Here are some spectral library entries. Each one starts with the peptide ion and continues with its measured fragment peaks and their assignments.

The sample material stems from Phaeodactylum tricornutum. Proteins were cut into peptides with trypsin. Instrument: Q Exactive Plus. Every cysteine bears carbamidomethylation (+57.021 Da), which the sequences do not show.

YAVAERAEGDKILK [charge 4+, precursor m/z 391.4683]
110.071=10.5
119.049=10.3
120.081=6.4
129.102=36.0 y1-H2O
130.086=11.1 y1-NH3
136.076=100.0 immonium Y
143.118=35.5 int AV-CO
147.044=7.6
147.113=15.7 y1
149.023=28.8
167.033=5.8
171.112=6.4 int AV
175.119=5.4
197.128=2.2
197.164=2.2
207.112=19.0 a2
235.107=5.4 b2
242.186=3.7 y2-H2O
244.165=3.7
260.196=13.7 y2
306.184=6.3 a3
373.281=2.3 y3
471.755=3.7
474.303=3.2
476.745=6.5
485.750=6.2
501.375=2.9 y4
528.296=5.4
542.291=4.0
557.263=2.6
579.825=4.0 y10^2
606.338=2.6 y11-H2O^2
606.839=2.8 y11-H2O^2 13C
615.345=25.5 y11^2
664.883=2.2 y12^2
729.314=11.9
746.341=2.8
828.388=2.4
857.410=8.5
970.496=4.8
Match probability: 99%

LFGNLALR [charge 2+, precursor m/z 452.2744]
69.070=2.7
70.066=25.1
72.081=12.9
84.045=8.4
84.081=7.7
86.097=100.0 immonium L/I
87.056=9.1 immonium N
88.040=3.9
101.071=3.8
102.055=4.9
110.071=10.1
115.050=2.0
120.081=44.9 immonium F
127.086=10.7
129.102=10.9
130.086=2.9
136.075=5.0
143.117=3.5
147.112=4.2
156.076=3.4
158.092=2.8 y1-NH3
175.118=13.8 y1
197.128=3.2
201.123=2.9
215.138=5.9
229.118=2.2
233.164=20.8 a2
243.108=2.1
261.159=2.7 b2
285.155=3.2 int GNL
288.203=2.0 y2
316.164=2.4
330.707=2.6
359.239=3.8 y3
472.322=3.4 y4
502.278=4.1
586.363=2.7 y5
626.361=2.3 y6-NH3
643.386=29.7 y6
790.453=10.5 y7
Match probability: 99%

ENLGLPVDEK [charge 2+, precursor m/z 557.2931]
84.045=18.7 immonium E-H2O
84.081=6.8 immonium K-NH3
86.097=81.6 immonium L/I
102.055=14.4 a1
120.080=5.0
129.102=13.0 y1-H2O
136.075=6.8
143.117=4.9
147.112=10.2 y1
169.133=11.6 int PV-CO
181.060=6.1
197.127=8.2 int PV
199.070=9.9
200.138=5.9
209.055=5.4
216.097=5.8 a2
226.081=32.3 b2-H2O
227.065=4.6 b2-NH3
244.091=36.7 b2
258.143=13.9 y2-H2O
276.154=20.7 y2
294.144=9.2
306.143=6.1
311.169=15.7
312.153=26.0 int PVD
313.151=6.3
339.164=25.6 b3-H2O
351.164=7.5
379.159=6.1
391.180=27.7 y3
396.186=29.5 b4-H2O
397.170=6.9 b4-NH3
441.195=15.2 int PVDE
459.205=4.5
490.247=5.2 y4
569.290=7.2 y5-H2O
587.300=100.0 y5
700.383=9.1 y6
757.403=30.0 y7
870.487=10.2 y8
Match probability: 99%